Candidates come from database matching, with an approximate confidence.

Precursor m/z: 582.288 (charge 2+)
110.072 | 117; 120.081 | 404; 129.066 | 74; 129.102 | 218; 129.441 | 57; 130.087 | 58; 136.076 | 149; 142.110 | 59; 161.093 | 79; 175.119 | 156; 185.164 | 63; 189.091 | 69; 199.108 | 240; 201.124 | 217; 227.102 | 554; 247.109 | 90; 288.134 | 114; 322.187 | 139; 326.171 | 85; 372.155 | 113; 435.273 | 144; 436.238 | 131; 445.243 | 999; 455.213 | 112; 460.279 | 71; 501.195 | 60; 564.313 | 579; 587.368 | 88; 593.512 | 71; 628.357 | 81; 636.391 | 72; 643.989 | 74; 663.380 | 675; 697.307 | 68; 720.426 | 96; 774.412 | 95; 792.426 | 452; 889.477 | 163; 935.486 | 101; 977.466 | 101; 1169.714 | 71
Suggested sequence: (-17.03)-QYPEVEIFR
Assignment confidence: 0.99
Elemental formula: C55H78N12O16 | Theoretical neutral mass: 1162.5659 Da | Intensity explained: 73% | Bonds covered: 7 of 8 | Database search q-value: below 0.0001 | Protein: Histone-lysine N-methyltransferase, H3 lysine-36 specific (NSD1, Q96L73) | Organism: Homo sapiens | Observed mass: 1162.561 Da | Order taken from the database: Q1-Y2
Assignments: Imm-F = 120.081, Imm-Y = 136.076, y1 = 175.119, int(PE-CO) = 199.108, int(PE) = 227.102, a2 = 247.109, y2 = 322.187, int(PEV) = 326.171, b3 = 372.155, y3 = 435.273, y7-H2O²⁺ = 436.238, y7²⁺ = 445.243, int(PEVE) = 455.213, b4 = 501.195, y4 = 564.313, y5 = 663.380, y6-H2O = 774.412, y6 = 792.426, y7 = 889.477

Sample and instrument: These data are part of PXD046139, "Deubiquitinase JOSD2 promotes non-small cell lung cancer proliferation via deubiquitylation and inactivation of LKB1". Species of origin: Homo sapiens. 293FT/293T cells expressing JOSD2-HA or JOSD2-SBP (or vector); NP40/RIPA lysis; HA-bead or streptavidin pull-down; on-bead trypsin digestion; LC-MS/MS on a Q Exactive Plus. Sample conditions: material: cell lysate affinity pull-down. Proteins were digested with trypsin. Acquisition details: instrument Q Exactive Plus, fragmentation HCD.